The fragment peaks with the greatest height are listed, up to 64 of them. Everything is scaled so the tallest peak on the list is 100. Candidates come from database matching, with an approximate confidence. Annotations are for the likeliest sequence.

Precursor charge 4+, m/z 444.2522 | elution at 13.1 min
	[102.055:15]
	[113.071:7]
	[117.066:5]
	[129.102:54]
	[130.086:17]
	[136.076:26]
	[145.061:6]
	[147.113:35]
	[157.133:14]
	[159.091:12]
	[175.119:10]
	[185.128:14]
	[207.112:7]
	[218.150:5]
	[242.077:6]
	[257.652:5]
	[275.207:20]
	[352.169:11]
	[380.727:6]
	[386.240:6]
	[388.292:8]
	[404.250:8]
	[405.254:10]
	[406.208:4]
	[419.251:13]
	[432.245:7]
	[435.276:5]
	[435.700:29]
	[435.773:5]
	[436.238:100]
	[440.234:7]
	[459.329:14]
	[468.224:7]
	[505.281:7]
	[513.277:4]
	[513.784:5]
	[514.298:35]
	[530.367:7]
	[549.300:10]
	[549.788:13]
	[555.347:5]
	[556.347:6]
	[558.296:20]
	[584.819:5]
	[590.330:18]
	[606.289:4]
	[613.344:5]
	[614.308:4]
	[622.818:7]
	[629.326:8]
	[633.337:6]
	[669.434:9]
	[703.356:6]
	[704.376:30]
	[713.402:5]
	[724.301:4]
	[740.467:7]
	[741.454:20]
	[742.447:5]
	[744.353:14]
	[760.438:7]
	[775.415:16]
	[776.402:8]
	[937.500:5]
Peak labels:
129.102	y1-H2O+
147.113	y1+
136.076	imm Y
275.207	y2+
558.296	b9++
130.086	y1-NH3+
102.055	imm E
459.329	y4+
419.251	b7++
549.788	b9-NH3++
549.300	y14+++
388.292	y3+
622.818	b10++
530.367	y5+
937.500	y8+
513.277	int(LERN)
614.308	b10-NH3++
Top candidate: KLERNPVYDEAALKK, probability 99%
Mods: none | Calculated monoisotopic mass: 1772.9785 Da | Error: +0.7 ppm | Cleavages seen: 8 of 14 | Protein: Alpha-2-macroglobulin domain protein (Amuc_1565, B2ULJ9) | Observed mass: 1772.980 Da
Likely also present: LAAQVMAGK, 2+, precursor 444.75. Ions: b2+ 185.128, y5+ 505.281, y6+ 633.337, y7+ 704.376, y8+ 775.415

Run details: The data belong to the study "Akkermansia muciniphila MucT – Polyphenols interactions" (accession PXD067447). Sample source (organism): Akkermansia muciniphila ATCC BAA-835. Recorded for this sample: strain: MucT (ATCC BAA-835); material: cells; medium: basal medium; treatment: vehicle control; time: 21 h. Protein cleavage by trypsin. The spectra come from Orbitrap Exploris 480, and fragmentation was by HCD.